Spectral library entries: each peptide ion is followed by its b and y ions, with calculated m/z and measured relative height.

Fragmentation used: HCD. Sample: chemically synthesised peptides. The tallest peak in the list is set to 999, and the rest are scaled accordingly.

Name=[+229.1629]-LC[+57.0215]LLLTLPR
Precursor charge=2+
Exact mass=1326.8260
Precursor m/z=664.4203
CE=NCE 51
175.119;400 = y1
272.172;340 = y2
343.254;380 = b1
385.256;60 = y3
413.281;10 = y7^2
486.303;50 = y4
503.285;999 = b2
599.388;40 = y5
616.369;789 = b3
712.472;30 = y6
729.453;559 = b4
825.556;20 = y7
842.537;100 = b5
985.586;30 = y8

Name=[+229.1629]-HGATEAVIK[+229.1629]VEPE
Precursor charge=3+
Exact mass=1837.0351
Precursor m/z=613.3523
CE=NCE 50
148.060;120 = y1
184.118;170 = b1^2
212.629;250 = b2^2
245.113;999 = y2
248.147;220 = b3^2
298.671;150 = b4^2
363.193;340 = b5^2
367.229;390 = b1
398.711;110 = b6^2
424.251;390 = b2
495.288;559 = b3
596.335;240 = b4
683.416;40 = b9^2
725.378;490 = b5
796.415;370 = b6
830.482;30 = y5
895.484;110 = b7
1008.568;30 = b8

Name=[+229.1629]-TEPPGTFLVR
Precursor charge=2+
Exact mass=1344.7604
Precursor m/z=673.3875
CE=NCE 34
175.119;410 = y1
274.187;30 = y2
331.218;300 = b1
387.271;20 = y3
395.235;20 = y7^2
443.761;70 = y8^2
460.260;959 = b2
534.340;20 = y4
557.313;60 = b3
692.409;30 = y6
711.387;40 = b5
789.462;90 = y7
812.435;150 = b6
886.515;999 = y8
959.504;180 = b7
1015.557;140 = y9
1072.588;150 = b8
1171.656;110 = b9

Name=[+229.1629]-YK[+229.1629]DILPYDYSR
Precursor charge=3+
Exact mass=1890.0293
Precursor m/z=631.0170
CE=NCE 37
175.119;290 = y1
262.151;30 = y2
375.749;30 = b2^2
393.234;40 = b1
400.682;20 = y6^2
425.214;450 = y3
433.263;999 = b3^2
489.805;340 = b4^2
540.241;30 = y4
546.347;380 = b5^2
594.873;30 = b6^2
676.405;40 = b7^2
703.305;50 = y5
733.918;310 = b8^2
749.909;60 = y10^2
800.357;320 = y6
815.450;20 = b9^2
858.966;50 = b10^2
865.518;70 = b3
913.441;90 = y7
978.602;40 = b4
1026.526;170 = y8
1091.687;40 = b5
1141.552;40 = y9

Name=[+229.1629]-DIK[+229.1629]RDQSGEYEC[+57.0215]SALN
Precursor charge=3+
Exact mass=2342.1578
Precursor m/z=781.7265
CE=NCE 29
133.061;999 = y1
246.145;549 = y2
317.182;22 = y3
345.197;220 = b1
408.273;11 = b3^2
458.281;33 = b2
486.324;77 = b4^2
543.837;724 = b5^2
564.245;11 = y5
607.867;44 = b6^2
651.383;33 = b7^2
679.893;44 = b8^2
744.415;329 = b9^2
815.539;11 = b3
825.946;154 = b10^2
890.468;516 = b11^2
970.483;176 = b12^2
999.991;252 = y15^2
1013.999;450 = b13^2
1049.517;736 = b14^2
1086.667;77 = b5
1106.059;110 = b15^2

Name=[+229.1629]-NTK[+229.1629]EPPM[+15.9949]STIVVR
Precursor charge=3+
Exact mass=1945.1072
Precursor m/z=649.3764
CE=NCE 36
175.119;375 = y1
344.213;83 = b1
401.763;125 = b3^2
466.284;999 = b4^2
486.340;42 = y4
508.284;83 = y9^2
514.811;208 = b5^2
587.388;83 = y5
636.855;42 = b7^2
674.420;83 = y6
730.895;83 = b9^2
787.437;83 = b10^2
836.971;42 = b11^2
918.508;42 = y8
931.561;125 = b4
1015.560;125 = y9

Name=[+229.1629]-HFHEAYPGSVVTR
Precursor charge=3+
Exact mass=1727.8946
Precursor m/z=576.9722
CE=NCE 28
175.119;30 = y1
276.167;10 = y2
326.182;200 = b3^2
358.208;320 = y7^2
367.229;50 = b1
375.235;30 = y3
390.703;549 = b4^2
426.222;999 = b5^2
439.740;40 = y8^2
474.303;20 = y4
507.753;260 = b6^2
514.298;100 = b2
556.280;10 = b7^2
561.336;40 = y5
608.309;10 = y11^2
618.357;120 = y6
651.356;50 = b3
715.410;749 = y7
780.399;20 = b4
851.436;50 = b5
878.473;100 = y8
949.510;90 = y9
1014.500;60 = b6
1078.553;40 = y10

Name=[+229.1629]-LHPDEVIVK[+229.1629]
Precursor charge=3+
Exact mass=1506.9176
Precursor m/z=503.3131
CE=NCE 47
240.660;130 = b2^2
289.187;20 = b3^2
343.254;859 = b1
344.252;120 = y4^2
346.700;959 = b4^2
376.276;699 = y1
411.221;290 = b5^2
475.344;679 = y2
480.313;999 = b2
588.428;280 = y3
687.497;40 = y4
692.393;100 = b4
816.539;20 = y5
821.435;80 = b5
920.504;10 = b6
931.566;20 = y6